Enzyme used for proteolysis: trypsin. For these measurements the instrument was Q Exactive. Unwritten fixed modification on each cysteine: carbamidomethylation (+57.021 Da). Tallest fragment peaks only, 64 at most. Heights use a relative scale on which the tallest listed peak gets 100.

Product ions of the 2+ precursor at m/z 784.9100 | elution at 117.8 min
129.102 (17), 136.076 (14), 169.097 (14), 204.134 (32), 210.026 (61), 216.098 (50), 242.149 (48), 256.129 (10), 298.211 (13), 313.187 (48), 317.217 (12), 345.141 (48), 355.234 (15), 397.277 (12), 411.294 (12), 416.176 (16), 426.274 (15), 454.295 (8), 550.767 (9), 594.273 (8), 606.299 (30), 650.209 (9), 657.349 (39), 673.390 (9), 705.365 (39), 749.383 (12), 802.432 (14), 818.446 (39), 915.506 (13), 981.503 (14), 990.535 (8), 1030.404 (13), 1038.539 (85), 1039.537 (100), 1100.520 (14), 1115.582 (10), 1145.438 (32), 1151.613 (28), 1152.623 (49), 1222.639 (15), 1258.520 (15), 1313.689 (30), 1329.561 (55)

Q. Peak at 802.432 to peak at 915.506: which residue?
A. The distance between the peaks is 113.074, which fits the residue mass of leucine or isoleucine (L/I), 113.084.

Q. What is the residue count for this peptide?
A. Residues: 15.

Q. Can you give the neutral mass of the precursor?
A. The m/z less the proton mass (1.00728), all multiplied by 2, is 1567.805 Da.

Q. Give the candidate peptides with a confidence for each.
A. APSPTAELEDQILGK, probability 99%

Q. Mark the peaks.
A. 657.349: y12²⁺ | 204.134: y2 | 1313.689: y12 | 129.102: y1-H2O | 169.097: b2 | 802.432: y7 | 915.506: y8 | 317.217: y3 | 749.383: y14²⁺ | 256.129: b3 | 1115.582: y10 | 673.390: y6

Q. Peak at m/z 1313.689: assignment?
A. That peak, m/z 1313.689, is y12: the last 12 residues (PTAELEDQILGK), charge 1+.